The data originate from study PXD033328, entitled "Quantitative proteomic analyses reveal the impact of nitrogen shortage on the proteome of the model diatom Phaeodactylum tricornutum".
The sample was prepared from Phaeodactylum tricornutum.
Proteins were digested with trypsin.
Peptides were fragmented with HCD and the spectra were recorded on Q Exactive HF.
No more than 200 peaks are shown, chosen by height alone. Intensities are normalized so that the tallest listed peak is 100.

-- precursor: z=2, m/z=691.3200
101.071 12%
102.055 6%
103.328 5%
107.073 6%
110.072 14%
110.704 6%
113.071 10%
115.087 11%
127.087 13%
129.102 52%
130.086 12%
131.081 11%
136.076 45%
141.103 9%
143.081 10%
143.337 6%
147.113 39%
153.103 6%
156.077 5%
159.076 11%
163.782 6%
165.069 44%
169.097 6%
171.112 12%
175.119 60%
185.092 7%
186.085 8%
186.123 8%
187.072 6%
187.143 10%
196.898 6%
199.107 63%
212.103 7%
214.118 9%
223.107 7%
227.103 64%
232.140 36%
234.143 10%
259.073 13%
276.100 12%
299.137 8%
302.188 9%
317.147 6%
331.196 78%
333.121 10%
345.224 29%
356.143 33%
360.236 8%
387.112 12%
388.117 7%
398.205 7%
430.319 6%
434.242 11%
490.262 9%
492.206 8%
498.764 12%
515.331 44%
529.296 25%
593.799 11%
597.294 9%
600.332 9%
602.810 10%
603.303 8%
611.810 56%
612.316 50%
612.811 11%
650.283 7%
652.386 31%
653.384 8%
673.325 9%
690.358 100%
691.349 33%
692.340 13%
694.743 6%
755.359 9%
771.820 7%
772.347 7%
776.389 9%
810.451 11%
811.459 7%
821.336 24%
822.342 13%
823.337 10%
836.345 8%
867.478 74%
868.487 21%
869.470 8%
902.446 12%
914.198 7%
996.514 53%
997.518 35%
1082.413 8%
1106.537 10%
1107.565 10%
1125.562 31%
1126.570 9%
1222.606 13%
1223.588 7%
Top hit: M[Oxidation]QGFGSSAAPTPSK (probable, 90%)
Modifications: oxidation on M1; Calculated monoisotopic mass: 1380.6344 Da; Mass error: -6.5 ppm; Bond coverage: 8 of 13; Protein's organism: Phaeodactylum tricornutum
Ions assigned: y1 (147.11) | y2 (234.14) | y3 (331.20) | y5 (529.30) | y6 (600.33) | y10 (902.45) | y12 (1106.54) | b2 (276.10) | b3 (333.12) | y1-H2O (129.10) | y1-NH3 (130.09) | b2-CH4SO (212.10) | b2-NH3 (259.07) | immonium Q (101.07)
Further peaks fit a co-eluting peptide: GTPEEGGTHGIIGR, charge 2, m/z 690.85; its peaks: b2 (159.08) | y1 (175.12) | y2 (232.14) | y3 (345.22) | y5 (515.33) | y6 (652.39) | y8 (810.45) | y9 (867.48) | y10 (996.51) | y11 (1125.56) | y12 (1222.61)